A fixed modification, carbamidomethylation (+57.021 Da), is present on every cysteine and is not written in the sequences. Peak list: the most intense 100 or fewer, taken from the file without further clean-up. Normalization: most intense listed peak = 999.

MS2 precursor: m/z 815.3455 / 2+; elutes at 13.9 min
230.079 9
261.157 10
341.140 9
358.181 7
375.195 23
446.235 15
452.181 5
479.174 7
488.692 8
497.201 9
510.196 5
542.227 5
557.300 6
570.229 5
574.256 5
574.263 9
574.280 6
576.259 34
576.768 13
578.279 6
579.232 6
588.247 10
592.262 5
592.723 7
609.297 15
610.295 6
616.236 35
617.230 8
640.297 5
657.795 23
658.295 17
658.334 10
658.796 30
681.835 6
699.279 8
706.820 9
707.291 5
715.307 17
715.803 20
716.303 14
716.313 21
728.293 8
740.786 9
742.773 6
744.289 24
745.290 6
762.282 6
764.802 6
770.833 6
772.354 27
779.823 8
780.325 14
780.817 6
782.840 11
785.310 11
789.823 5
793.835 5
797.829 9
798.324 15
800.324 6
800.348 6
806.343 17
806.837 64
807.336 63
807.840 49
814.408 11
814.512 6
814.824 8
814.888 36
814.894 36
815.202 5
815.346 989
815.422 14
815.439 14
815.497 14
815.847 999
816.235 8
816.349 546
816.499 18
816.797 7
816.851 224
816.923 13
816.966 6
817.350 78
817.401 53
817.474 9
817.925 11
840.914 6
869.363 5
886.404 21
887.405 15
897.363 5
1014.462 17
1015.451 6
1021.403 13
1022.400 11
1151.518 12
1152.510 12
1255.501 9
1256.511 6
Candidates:
#1 AEDYHQNYYANNK 99%
Modifications: none; Molecular formula: C71H96N20O25; Mass error: -5.6 ppm; Intensity explained: 40%; Bonds covered: 11 of 12; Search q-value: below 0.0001; Observed mass: 1628.676 Da; Residues the ladder does not order: N12-K13
Matched peaks:
815.346 → precursor²⁺
806.837 → precursor-NH3²⁺
807.336 → precursor-NH3²⁺ M+1
807.840 → precursor-NH3²⁺ M+2
616.236 → b5
576.259 → y9²⁺
772.354 → y6
744.289 → b6
375.195 → y3
657.795 → y10²⁺
886.404 → y7
715.803 → y11²⁺ M+1
806.343 → precursor-H2O²⁺
658.295 → y10²⁺ M+1
715.307 → y11²⁺
1014.462 → y8
609.297 → y5
446.235 → y4
887.405 → y7 M+1
716.303 → y11²⁺ M+2
780.325 → y12²⁺ M+1
1021.403 → b8
1151.518 → y9
1022.400 → b8 M+1
261.157 → y2
1255.501 → b10
779.823 → y12²⁺
479.174 → b4
592.723 → b9²⁺
1256.511 → b10 M+1
610.295 → y5 M+1
745.290 → b6 M+1
770.833 → y12-H2O²⁺
592.262 → y5-NH3
869.363 → y7-NH3

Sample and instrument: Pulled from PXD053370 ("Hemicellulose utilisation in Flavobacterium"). The sample was sourced from Flavobacterium sp. F52. Sample details: material: whole cells; medium: minimal A medium with glucose. Proteins were digested with trypsin. Recorded on Orbitrap Fusion.